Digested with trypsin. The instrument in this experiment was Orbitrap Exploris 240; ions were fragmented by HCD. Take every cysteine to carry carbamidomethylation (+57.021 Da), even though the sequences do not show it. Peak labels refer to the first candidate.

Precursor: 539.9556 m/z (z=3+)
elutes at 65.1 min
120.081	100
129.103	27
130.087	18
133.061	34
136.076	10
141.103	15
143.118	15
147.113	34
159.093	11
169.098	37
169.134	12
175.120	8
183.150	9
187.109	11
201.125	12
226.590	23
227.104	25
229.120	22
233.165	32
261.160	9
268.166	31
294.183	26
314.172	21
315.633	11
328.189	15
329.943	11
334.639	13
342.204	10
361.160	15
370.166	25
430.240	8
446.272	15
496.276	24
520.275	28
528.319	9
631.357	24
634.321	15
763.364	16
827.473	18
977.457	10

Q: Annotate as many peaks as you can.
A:
| m/z | ion |
|---|---|
| 147.113 | y(1) |
| 294.183 | y(2) |
| 520.275 | y(4) |
| 634.321 | y(5) |
| 763.364 | y(6) |
| 977.457 | y(8) |
| 261.160 | b(2) |
| 528.319 | b(5) |
| 129.103 | y(1)-H2O |
| 130.087 | y(1)-NH3 |
| 233.165 | a(2) |
| 268.166 | int. PAV |
| 328.189 | int. VLD |
| 496.276 | int. PAVLD |
| 120.081 | immonium F |

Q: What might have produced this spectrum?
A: IFPAVLDVENPEFK (almost certain, 99%)

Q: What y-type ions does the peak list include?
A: y1, y2, y4, y5, y6 and y8.

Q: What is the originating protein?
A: Magnesium-protoporphyrin IX monomethyl ester [oxidative] cyclase, chloroplastic (CRD1, Q9M591), residues 330 to 343.